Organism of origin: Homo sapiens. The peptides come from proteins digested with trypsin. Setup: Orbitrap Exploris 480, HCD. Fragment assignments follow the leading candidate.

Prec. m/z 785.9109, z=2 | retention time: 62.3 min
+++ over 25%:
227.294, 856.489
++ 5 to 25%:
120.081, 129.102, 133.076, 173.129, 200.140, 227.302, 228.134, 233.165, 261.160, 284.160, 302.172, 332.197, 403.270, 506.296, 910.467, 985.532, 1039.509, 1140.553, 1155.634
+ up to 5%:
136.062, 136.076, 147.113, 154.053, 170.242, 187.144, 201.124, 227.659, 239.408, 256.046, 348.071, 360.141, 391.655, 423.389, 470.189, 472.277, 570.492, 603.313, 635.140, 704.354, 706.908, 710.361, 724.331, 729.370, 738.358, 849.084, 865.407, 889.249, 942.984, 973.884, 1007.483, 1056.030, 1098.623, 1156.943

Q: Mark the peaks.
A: 147.113 y1, 506.296 y4, 910.467 y7, 1039.509 y8, 1140.553 y9, 729.370 y12++, 261.160 b2, 332.197 b3, 129.102 y1-H2O, 233.165 a2, 360.141 TEE internal, 120.081 imm F, 136.076 imm Y

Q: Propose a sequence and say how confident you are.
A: IFAVTEEFQPVYK, firm

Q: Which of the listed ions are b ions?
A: b2 and b3.

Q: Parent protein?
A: Integrin beta-1 (ITGB1, P05556), residues 334 to 346.

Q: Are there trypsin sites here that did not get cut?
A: It has none.

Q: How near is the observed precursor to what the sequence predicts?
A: The deviation from the calculated m/z of 785.9112 is -0.4 ppm.